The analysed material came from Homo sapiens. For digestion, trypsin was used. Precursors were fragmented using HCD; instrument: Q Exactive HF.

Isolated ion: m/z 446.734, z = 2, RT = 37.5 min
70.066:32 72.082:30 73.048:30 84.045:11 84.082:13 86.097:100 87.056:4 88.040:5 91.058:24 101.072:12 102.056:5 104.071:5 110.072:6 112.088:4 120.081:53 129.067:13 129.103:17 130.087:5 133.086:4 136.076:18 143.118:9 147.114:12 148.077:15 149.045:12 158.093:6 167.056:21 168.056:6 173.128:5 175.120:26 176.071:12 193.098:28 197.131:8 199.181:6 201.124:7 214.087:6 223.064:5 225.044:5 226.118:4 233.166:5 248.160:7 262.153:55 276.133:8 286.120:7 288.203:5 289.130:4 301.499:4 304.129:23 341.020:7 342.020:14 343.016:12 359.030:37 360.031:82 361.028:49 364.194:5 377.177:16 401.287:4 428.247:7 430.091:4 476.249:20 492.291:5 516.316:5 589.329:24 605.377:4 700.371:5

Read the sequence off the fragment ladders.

Given a precursor m/z of 446.734 and a charge of 2+, the neutral mass equals 891.453 Da.

y ladder (C-terminus first), start = water + proton (19.018):
y1 175.120: +156.102 = R
y2 262.153: +87.033 = S
y3 377.177: +115.024 = D
y4 476.249: +99.072 = V
y5 589.329: +113.080 = L/I
How far from the last y ion to MH+? 303.13 = maybe M(+15.99) + R; order not shown

With a proton (1.007) as the starting point, the b ladder from the N-terminus reads:
b1 176.071: +175.064 = F with the terminal +27.99
b2 304.129: +128.058 = Q

Sequence matched: [Formyl]-FQLVDSR (theoretical mass 891.445 Da). These steps cannot tell L from I.

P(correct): 0.90
Ion assignments:
72.082 → Imm-V
84.045 → Imm-Q-NH3
86.097 → Imm-L/I
88.040 → Imm-D
101.072 → Imm-Q
112.088 → Imm-R-NH3
120.081 → Imm-F
148.077 → a(1)
158.093 → y(1)-NH3
175.120 → y(1)
176.071 → b(1)
262.153 → y(2)
276.133 → a(2)
286.120 → b(2)-H2O
304.129 → b(2)
377.177 → y(3)
476.249 → y(4)
589.329 → y(5)
700.371 → y(6)-NH3